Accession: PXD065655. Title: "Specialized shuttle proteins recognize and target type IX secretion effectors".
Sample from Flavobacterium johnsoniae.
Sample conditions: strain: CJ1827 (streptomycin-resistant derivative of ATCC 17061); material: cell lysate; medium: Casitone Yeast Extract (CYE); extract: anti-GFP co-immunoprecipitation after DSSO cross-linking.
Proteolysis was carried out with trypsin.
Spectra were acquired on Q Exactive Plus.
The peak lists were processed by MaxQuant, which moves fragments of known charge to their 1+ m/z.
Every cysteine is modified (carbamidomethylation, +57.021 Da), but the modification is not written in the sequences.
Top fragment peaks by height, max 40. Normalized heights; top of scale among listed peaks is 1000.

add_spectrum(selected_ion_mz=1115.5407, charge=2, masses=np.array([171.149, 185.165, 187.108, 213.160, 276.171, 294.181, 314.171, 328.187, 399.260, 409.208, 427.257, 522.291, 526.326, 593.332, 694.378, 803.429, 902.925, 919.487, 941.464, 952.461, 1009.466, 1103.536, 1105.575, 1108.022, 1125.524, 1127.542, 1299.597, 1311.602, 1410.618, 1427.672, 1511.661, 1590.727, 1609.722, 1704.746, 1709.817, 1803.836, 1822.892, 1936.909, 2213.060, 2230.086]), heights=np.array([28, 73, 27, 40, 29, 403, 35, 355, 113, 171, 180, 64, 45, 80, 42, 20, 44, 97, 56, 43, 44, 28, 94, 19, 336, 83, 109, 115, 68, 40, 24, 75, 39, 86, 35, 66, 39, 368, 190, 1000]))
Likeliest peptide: VLDVVNYQGDWPQTAIDFK, carrying a sodium ion in place of a proton (+21.982 Da) at an undetermined site
Conf.: fairly confident, 90%
Observed mass: 2229.067 Da
Annotated peaks: a2 185.165; b2 213.160; y2-H2O 276.171; y2 294.181; internal DVV 314.171; b3 328.187; a4 399.260; y3 409.208; b4 427.257; y4 522.291; b5 526.326; y5 593.332; y6 694.378; b7 803.429; y8 919.487; y17++ 1009.466; y9 1105.575; b10 1125.524; y11 1299.597; b11 1311.602; y12-NH3 1410.618; y12 1427.672; y13 1590.727; y14 1704.746; y15 1803.836; b17 1936.909; parent 2230.086